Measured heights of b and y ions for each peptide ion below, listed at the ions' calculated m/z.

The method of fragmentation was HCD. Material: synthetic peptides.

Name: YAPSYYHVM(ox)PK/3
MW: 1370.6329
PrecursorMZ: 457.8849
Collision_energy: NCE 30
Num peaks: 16
147.113 11 y1
235.108 57 b2
244.166 69 y2
314.168 16 y5 2+
391.201 38 y3
395.699 19 y6 2+
419.193 2 b4
477.231 26 y7 2+
490.269 37 y4
520.747 68 y8 2+
569.273 100 y9 2+
604.792 11 y10 2+
627.328 53 y5
790.392 44 y6
953.455 25 y7
1040.487 41 y8

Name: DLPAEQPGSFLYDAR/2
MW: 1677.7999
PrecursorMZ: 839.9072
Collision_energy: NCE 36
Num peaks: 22
175.119 8 y1
229.118 4 b2
246.156 61 y2
326.171 6 b3
361.183 7 y3
397.208 2 b4
513.256 3 y9 2+
524.246 5 y4
526.251 2 b5
577.285 1 y10 2+
637.330 8 y5
654.309 1 b6
725.852 1 y13 2+
784.399 5 y6
871.431 4 y7
928.452 10 y8
1025.505 100 y9
1153.564 11 y10
1282.606 9 y11
1353.643 7 y12
1433.658 1 b13
1450.696 4 y13

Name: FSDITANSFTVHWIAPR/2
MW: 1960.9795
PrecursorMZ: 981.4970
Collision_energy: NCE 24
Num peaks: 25
272.172 49 y2
343.209 93 y3
350.135 28 b3
456.293 29 y4
564.266 15 b5
635.304 16 b6
642.372 56 y5
699.867 12 y12 2+
749.346 11 b7
750.391 47 y13 2+
779.431 100 y6
806.933 58 y14 2+
845.915 14 b15 2+
864.447 35 y15 2+
878.500 15 y7
907.963 11 y16 2+
979.547 36 y8
1126.616 33 y9
1213.648 44 y10
1320.622 38 b12
1327.691 52 y11
1398.728 15 y12
1499.775 35 y13
1506.701 12 b13
1619.785 14 b14

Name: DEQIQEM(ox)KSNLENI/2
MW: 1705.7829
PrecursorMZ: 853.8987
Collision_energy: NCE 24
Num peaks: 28
132.102 5 y1
245.077 19 b2
246.145 56 y2
373.135 100 b3
375.187 19 y3
486.219 41 b4
488.271 6 y4
553.245 1 b9 2+
602.314 3 y5
610.267 15 b10 2+
614.278 13 b5
666.809 52 b11 2+
667.835 3 y11 2+
689.346 2 y6
731.330 27 b12 2+
743.321 14 b6
788.351 18 b13 2+
817.441 12 y7
890.356 11 b7
964.477 14 y8
1018.451 4 b8
1093.519 23 y9
1105.483 6 b9
1219.526 12 b10
1221.578 27 y10
1332.610 14 b11
1334.662 9 y11
1461.653 9 b12

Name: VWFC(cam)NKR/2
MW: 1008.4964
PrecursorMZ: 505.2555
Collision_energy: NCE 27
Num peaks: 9
175.119 6 y1
286.155 31 b2
362.682 19 y5 2+
417.257 4 y3
433.223 2 b3
455.721 54 y6 2+
577.287 19 y4
724.356 100 y5
910.435 12 y6

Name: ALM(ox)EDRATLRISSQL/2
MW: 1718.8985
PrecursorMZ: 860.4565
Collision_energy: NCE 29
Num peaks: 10
185.128 6 b2
260.160 9 y2
572.844 100 y10 2+
587.306 9 b10 2+
630.357 34 y11 2+
694.878 8 y12 2+
703.410 10 y6
768.396 5 y13 2+
816.494 5 y7
988.579 14 y9